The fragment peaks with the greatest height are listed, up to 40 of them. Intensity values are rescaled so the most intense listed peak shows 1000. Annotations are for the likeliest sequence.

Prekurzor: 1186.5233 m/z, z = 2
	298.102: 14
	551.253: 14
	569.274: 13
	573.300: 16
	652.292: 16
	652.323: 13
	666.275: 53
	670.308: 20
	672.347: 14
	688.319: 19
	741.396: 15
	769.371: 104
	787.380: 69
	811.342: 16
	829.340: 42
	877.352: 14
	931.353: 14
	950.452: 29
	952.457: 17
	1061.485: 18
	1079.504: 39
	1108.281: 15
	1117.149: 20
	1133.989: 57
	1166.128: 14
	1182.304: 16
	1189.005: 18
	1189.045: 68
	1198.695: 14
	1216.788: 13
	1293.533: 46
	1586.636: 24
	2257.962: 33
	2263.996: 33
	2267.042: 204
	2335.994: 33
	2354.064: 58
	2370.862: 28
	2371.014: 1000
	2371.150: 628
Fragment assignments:
- 551.253: y4+
- 666.275: y5+ +D
- 829.340: y6+ +Y
- 1293.533: y10+
- 688.319: b7+
- 787.380: b8+ +V
- 950.452: b9+ +Y
- 1079.504: b10+ +E
- 811.342: y6-H2O+
- 670.308: b7-H2O+
- 769.371: b8-H2O+
- 1061.485: b10-H2O+
Peptide call: ALAEDSTVYEYDSVYDEM[+15.9949]QK (confidence 90%)
Modifications: oxidation on M18 | Elemental formula: C102H150N22O41S | Calculated mass: 2371.0050 Da | Precursor mass error: +11.4 ppm | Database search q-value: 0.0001 | Source protein: Nuclear speckle splicing regulatory protein 1 (Nsrp1, Q5NCR9) | Protein's organism: Mus musculus

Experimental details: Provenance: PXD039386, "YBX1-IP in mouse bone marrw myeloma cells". Organism: Mus musculus. Recorded for this sample: material: bone marrow myeloma cells; treatment: immunoprecipitation with anti-YBX1 antibody; extract: YBX1 immunoprecipitate, in-gel trypsin digest. Peptides were generated by digestion with trypsin. Note that the data were acquired on Q Exactive HF with CID fragmentation.